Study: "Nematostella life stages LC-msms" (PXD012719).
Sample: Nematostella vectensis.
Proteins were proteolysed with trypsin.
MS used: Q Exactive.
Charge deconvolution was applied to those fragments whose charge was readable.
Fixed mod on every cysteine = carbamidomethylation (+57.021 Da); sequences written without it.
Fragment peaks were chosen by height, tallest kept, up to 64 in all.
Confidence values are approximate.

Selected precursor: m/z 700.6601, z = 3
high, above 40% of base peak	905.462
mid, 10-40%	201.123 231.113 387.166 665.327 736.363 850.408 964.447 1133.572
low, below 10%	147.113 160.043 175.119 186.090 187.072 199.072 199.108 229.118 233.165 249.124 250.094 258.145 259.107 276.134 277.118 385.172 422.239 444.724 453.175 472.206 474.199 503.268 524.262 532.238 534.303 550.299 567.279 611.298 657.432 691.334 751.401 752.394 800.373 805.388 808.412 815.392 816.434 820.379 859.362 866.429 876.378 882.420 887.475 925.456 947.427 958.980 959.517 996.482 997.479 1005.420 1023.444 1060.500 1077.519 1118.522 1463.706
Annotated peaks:
m/z 147.113: y1
m/z 249.124: a2
m/z 258.145: y2-NH3
m/z 259.107: b2-H2O
m/z 277.118: b2
m/z 385.172: internal-PTGE
m/z 387.166: b3-H2O
m/z 422.239: y3
m/z 474.199: b4-H2O
m/z 532.238: internal-PTGEF
m/z 550.299: y4
m/z 665.327: y5
m/z 736.363: y6
m/z 850.408: y7
m/z 876.378: b8
m/z 947.427: y8-NH3
m/z 964.447: y8
m/z 1023.444: b9
m/z 1060.500: y9-NH3
m/z 1118.522: b10-H2O
Shortlist:
* EFQSPTGEFLNNADQFQK, 99%
Chemical formula: C93H134N24O32 | Calculated mass: 2098.9596 Da | Precursor mass error: -0.5 ppm | Intensity explained: 35% | Bond coverage: 10 of 17 | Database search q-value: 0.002 | Species: Nematostella vectensis | Order not fixed by the main ion series: E1-F2, Q3-E8, F16-Q17